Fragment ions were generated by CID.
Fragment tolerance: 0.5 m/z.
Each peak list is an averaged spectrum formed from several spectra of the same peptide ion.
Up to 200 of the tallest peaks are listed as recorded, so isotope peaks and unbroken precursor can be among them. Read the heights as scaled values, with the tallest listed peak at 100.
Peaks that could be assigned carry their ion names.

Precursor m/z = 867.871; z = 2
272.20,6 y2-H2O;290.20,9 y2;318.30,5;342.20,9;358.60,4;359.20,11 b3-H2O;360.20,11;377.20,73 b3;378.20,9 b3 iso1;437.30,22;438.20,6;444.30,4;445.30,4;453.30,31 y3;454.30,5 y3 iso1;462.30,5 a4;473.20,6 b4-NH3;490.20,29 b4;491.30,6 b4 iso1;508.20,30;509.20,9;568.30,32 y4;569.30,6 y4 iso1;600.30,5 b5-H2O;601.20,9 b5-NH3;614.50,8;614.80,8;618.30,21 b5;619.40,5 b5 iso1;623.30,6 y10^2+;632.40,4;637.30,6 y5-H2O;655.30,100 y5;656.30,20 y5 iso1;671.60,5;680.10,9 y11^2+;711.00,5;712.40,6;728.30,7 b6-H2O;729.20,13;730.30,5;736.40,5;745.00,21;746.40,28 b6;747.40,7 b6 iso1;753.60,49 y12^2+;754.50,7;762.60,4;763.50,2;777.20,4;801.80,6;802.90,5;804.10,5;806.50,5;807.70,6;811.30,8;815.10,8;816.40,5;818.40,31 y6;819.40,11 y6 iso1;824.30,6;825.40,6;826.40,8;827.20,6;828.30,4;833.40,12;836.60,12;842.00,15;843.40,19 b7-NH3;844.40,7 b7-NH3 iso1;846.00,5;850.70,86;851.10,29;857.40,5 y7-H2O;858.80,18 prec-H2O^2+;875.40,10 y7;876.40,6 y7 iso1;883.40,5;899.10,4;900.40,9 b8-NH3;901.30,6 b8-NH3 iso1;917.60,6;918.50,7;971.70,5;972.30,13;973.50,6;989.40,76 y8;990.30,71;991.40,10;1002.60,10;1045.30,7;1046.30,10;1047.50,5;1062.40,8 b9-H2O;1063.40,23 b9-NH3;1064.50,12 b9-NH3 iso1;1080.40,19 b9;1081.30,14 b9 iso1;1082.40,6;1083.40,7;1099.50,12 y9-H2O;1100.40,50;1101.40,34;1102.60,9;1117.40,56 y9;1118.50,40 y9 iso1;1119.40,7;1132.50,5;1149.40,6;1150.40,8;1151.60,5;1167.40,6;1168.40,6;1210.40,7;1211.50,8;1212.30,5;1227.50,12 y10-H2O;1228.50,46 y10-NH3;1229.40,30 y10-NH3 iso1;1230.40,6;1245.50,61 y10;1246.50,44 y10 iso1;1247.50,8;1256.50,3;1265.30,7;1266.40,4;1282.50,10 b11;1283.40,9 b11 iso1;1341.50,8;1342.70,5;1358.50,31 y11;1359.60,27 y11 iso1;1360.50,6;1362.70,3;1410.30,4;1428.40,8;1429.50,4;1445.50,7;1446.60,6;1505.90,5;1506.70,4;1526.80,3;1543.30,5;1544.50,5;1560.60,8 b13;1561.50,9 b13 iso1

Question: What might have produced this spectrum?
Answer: NDFLQQNGYSDYDR - 0.99